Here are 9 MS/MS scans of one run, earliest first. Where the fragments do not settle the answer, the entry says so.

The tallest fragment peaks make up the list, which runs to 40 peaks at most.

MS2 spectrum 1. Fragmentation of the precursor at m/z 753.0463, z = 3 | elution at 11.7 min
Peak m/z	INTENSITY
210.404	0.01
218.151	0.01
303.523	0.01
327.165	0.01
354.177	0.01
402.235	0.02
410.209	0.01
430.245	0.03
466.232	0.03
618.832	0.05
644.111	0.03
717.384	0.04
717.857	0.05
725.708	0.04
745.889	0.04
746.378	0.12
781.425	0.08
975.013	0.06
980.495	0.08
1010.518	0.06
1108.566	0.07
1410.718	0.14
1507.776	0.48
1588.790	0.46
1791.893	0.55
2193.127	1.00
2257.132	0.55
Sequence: EAARPAPRPVSEATGVSDTM(ox)AK [0.60]
Measured neutral mass: 2256.117 Da
Assigned peaks: {"218.151": "y2", "402.235": "y4-CH4SO", "410.209": "b4-H2O", "466.232": "y4", "717.384": "b14++", "745.889": "b15++", "1791.893": "b18", "2257.132": "p"}

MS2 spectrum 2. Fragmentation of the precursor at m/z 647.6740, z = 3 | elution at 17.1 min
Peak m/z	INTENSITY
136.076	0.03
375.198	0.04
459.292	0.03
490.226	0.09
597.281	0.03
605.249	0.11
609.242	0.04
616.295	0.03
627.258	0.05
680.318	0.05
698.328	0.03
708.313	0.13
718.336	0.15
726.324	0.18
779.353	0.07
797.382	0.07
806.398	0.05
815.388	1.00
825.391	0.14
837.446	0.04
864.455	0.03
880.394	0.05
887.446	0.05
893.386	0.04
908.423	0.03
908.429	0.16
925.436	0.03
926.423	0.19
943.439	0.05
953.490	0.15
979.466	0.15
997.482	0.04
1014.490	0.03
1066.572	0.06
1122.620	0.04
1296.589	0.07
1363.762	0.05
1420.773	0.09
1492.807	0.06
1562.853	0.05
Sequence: YSQAAGPSLIHEVEPSKK [0.90]
Mods: none
Molecular formula: C86H137N23O28
Mass error: -0.1 ppm
Measured neutral mass: 1940.000 Da
Assigned peaks: {"136.076": "Imm-Y", "459.292": "y4", "825.391": "b16-NH3++", "837.446": "y16-NH3++", "953.490": "y8", "1066.572": "y9", "1363.762": "y12", "1420.773": "y13", "1562.853": "y15"}

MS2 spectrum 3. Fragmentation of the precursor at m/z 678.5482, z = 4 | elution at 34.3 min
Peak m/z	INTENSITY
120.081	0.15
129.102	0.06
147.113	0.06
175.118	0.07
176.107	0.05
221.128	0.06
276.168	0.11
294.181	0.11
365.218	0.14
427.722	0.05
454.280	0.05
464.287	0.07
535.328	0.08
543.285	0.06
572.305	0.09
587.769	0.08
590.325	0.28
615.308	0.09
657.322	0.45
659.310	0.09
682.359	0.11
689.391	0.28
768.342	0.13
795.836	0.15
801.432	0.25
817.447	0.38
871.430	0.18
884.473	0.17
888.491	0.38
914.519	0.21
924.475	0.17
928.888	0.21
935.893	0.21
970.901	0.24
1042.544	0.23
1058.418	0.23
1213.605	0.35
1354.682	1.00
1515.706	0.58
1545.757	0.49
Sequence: FTGSYVHDRFPDASEC(cam)C(cam)M(ox)AVAFK [0.90]
Mods: carbamidomethylation on C16, carbamidomethylation on C17 and oxidation on M18
Molecular formula: C118H171N31O37S3
Mass error: +0.8 ppm
Measured neutral mass: 2710.164 Da
Assigned peaks: {"120.081": "Imm-F", "129.102": "y1-H2O", "147.113": "y1", "221.128": "a2", "294.181": "y2", "365.218": "y3", "464.287": "y4", "535.328": "y5", "682.359": "y6"}
Further peaks fit a co-eluting peptide: REEEILTAQAAQVSSQIR (3+), giving y1 175.118, y5 590.325, b5 657.322, y6 689.391, y7 817.447, y8 888.491

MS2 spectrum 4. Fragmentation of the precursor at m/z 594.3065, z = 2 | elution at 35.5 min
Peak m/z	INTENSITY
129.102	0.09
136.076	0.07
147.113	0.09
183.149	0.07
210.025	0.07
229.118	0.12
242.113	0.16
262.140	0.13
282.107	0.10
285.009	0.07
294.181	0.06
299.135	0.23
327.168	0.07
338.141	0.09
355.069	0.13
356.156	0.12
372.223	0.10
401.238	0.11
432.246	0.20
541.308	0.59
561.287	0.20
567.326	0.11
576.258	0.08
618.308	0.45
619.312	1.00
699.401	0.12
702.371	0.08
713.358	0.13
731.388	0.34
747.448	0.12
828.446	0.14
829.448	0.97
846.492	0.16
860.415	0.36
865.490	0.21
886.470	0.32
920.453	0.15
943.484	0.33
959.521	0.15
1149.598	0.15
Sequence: DLVFGDPTAPR [0.90]
Mods: none
Molecular formula: C53H82N14O17
Mass error: +0.2 ppm
Measured neutral mass: 1186.598 Da
Assigned peaks: {"229.118": "b2", "541.308": "y5", "713.358": "y7", "860.415": "y8"}

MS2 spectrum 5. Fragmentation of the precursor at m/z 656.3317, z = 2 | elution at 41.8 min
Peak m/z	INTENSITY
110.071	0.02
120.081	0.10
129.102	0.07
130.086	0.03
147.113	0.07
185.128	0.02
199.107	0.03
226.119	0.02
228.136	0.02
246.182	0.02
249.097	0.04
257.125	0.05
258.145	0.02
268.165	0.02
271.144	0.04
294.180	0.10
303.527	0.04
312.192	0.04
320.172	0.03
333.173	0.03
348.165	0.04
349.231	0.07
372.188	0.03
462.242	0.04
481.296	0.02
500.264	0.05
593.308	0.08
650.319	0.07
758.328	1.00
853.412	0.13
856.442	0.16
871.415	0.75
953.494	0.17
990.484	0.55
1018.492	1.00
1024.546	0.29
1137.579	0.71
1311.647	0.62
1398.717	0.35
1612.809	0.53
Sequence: EREVEDLFFK [0.90]
Mods: none
Molecular formula: C60H90N14O19
Mass error: -1.4 ppm
Measured neutral mass: 1310.649 Da
Assigned peaks: {"120.081": "Imm-F", "129.102": "y1-H2O", "130.086": "y1-NH3", "147.113": "y1", "294.180": "y2", "758.328": "b6", "853.412": "b7-H2O", "871.415": "b7", "990.484": "a8", "1018.492": "b8"}

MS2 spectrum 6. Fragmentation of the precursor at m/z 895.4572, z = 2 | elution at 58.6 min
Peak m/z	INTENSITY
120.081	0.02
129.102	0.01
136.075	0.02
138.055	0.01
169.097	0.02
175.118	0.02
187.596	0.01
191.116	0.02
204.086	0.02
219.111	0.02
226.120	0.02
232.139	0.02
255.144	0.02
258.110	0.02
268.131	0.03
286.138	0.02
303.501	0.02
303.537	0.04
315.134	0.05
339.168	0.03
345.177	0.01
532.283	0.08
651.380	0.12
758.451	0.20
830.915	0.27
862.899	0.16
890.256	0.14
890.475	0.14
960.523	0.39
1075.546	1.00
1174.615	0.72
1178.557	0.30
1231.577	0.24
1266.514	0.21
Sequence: TASPTSAVDAMLLQQTR [0.90]
Mods: none
Molecular formula: C74H128N22O27S
Mass error: -2.3 ppm
Measured neutral mass: 1788.900 Da
Assigned peaks: {"175.118": "y1", "286.138": "int SPT", "339.168": "b4-H2O", "532.283": "y4", "758.451": "y6", "960.523": "y8", "1075.546": "y9", "1174.615": "y10"}

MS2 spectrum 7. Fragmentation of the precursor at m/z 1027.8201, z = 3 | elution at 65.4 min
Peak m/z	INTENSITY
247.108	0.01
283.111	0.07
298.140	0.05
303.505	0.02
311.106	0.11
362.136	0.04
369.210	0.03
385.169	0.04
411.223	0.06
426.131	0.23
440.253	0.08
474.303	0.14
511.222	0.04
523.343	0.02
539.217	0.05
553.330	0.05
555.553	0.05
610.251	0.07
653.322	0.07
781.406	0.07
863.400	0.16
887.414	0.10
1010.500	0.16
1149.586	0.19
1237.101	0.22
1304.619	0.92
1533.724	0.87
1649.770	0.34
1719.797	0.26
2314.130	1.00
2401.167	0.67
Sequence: M(ox)YDLAASPAEILAADGATPTKDNC(cam)DSVIR [0.90]
Mods: oxidation on M1 and carbamidomethylation on C24
Molecular formula: C129H209N35O48S2
Mass error: -1.5 ppm
Measured neutral mass: 3080.438 Da
Assigned peaks: {"247.108": "b2-CH4SO", "283.111": "a2", "298.140": "int PAE", "311.106": "b2", "362.136": "b3-CH4SO", "385.169": "int SPAE", "411.223": "int PAEI", "426.131": "b3", "474.303": "y4", "511.222": "a4", "539.217": "b4", "610.251": "b5", "863.400": "y7", "887.414": "y17-NH3++", "1304.619": "y11", "1533.724": "y14", "1719.797": "y16", "2314.130": "y22", "2401.167": "y23"}

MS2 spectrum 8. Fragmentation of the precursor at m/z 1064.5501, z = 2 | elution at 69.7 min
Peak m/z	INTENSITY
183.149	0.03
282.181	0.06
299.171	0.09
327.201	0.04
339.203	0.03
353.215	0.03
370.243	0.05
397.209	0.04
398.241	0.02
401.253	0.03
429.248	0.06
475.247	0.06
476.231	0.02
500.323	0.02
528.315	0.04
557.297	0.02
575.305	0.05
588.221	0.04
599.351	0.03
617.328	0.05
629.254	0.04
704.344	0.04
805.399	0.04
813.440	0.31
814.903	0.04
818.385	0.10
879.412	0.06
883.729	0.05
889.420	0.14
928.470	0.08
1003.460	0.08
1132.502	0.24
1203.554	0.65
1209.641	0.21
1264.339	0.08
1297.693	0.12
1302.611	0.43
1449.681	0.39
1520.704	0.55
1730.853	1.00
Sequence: AVVGAPIAFVAENANEVEEAK [0.99]
Mods: none
Molecular formula: C94H150N24O32
Mass error: +0.4 ppm
Measured neutral mass: 2127.086 Da
Assigned peaks: {"282.181": "int API", "327.201": "b4", "339.203": "int GAPI", "353.215": "int APIA", "370.243": "a5", "398.241": "b5", "429.248": "int PIAF", "476.231": "y4", "528.315": "int PIAFV", "557.297": "y5-H2O", "575.305": "y5", "599.351": "int PIAFVA", "704.344": "y6", "818.385": "y7", "889.420": "y8", "1003.460": "y9", "1132.502": "y10", "1203.554": "y11", "1302.611": "y12", "1449.681": "y13", "1520.704": "y14", "1730.853": "y16"}

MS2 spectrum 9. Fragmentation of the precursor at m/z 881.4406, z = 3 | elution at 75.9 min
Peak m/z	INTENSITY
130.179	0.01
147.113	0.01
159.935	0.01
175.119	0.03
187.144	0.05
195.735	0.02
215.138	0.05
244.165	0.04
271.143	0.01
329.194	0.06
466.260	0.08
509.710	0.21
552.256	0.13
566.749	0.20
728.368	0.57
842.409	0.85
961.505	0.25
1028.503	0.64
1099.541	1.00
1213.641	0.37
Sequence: VSDKM(ox)DPNDIVSLIASVNPSNTPGR [0.90]
Mods: oxidation on M5
Molecular formula: C110H184N32O41S
Mass error: -0.7 ppm
Measured neutral mass: 2641.300 Da
Assigned peaks: {"175.119": "y1", "329.194": "y3", "509.710": "b9++", "728.368": "y7", "842.409": "y8", "1028.503": "y10", "1099.541": "y11"}

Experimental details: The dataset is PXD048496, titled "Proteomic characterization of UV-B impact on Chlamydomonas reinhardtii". Organism of origin: Chlamydomonas reinhardtii. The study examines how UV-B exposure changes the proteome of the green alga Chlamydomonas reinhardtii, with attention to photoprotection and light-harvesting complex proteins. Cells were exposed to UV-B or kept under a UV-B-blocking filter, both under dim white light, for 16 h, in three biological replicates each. Sample conditions: material: cells, membrane-enriched pellet; treatment: control (UV-B blocked); time: 16 h; medium: High Salt Medium. Proteins were digested with trypsin. Which instrument? Q Exactive HF.